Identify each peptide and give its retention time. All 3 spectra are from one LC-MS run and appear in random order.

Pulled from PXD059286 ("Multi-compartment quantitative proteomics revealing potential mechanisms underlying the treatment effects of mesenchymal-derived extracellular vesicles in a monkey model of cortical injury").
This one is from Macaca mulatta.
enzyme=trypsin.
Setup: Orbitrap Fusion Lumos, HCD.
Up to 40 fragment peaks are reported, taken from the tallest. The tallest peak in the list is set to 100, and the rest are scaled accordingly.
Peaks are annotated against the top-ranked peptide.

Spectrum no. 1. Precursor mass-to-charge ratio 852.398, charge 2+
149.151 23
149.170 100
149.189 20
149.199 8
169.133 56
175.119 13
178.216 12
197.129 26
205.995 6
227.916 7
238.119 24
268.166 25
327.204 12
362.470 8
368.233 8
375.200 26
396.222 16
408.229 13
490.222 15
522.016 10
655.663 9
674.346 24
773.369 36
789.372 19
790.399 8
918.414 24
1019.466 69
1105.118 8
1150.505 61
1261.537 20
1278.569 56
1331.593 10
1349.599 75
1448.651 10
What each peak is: y12 1349.599, y9 1019.466, y10 1150.505, internal PV-CO 169.133, y11 1278.569, y14++ 773.369, y3 375.200, internal PV 197.129, internal PVA 268.166, y8 918.414, b3-H2O 238.119, y6 674.346, y11-NH3 1261.537, y7 789.372, internal PVAQ 396.222, y4 490.222, b5-H2O 408.229, y1 175.119, y13 1448.651, y12-H2O 1331.593
Possible identities:
1. GTPVAQMTEDAIDAER | 0.99
RT: 131.7 min

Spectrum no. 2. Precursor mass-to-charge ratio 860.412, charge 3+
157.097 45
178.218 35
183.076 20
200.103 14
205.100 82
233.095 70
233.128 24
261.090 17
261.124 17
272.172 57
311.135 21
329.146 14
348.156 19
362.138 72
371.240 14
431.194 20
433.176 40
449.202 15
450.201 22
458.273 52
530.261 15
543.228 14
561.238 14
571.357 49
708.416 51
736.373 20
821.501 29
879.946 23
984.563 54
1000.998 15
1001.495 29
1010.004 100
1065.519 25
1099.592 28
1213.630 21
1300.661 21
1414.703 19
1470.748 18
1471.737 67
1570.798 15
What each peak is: y18++ 1010.004, a2 205.100, b3 362.138, b2 233.095, y13 1471.737, y2 272.172, y8 984.563, y4 458.273, y6 708.416, y5 571.357, internal VG 157.097, b4 433.176, y7 821.501, y18-NH3++ 1001.495, y9 1099.592, y19-NH3++ 1065.519, internal PY-CO 233.128, y16++ 879.946, internal EAQ-H2O 311.135, y11 1300.661, y10 1213.630, y13++ 736.373, internal PYS 348.156, y12 1414.703, internal PY 261.124, internal ME 261.090, y18-H2O++ 1000.998, y14 1570.798, internal PYST 449.202, internal EAQ 329.146, b5 561.238, internal AQ 200.103, b5-H2O 543.228, y3 371.240
Possible identities:
1. TMEAQPYSTVGNSNN(+0.98)YLHLSVPR | 0.98
RT: 93.7 min

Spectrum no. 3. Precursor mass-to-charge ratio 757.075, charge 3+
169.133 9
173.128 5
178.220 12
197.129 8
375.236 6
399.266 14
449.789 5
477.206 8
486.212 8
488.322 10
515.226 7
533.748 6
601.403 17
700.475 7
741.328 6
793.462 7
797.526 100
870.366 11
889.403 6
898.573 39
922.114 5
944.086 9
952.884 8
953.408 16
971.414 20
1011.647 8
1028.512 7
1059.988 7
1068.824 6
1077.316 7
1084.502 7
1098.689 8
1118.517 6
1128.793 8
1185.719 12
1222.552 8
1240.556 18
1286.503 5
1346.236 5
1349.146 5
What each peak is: y7 797.526, y8 898.573, b9 971.414, b12-H2O 1240.556, y5 601.403, b9-H2O 953.408, y7++ 399.266, y11 1185.719, b8 870.366, y4 488.322, a2 169.133, b2 197.129, y9 1011.647, y10 1098.689, b5 515.226, b10 1084.502, y6 700.475, b7 741.328, y3 375.236, y8++ 449.789
Possible identities:
1. VPTGC(+57.02)PEQ(+0.98)TLSSLTPVIILSR | 0.95
RT: 141.2 min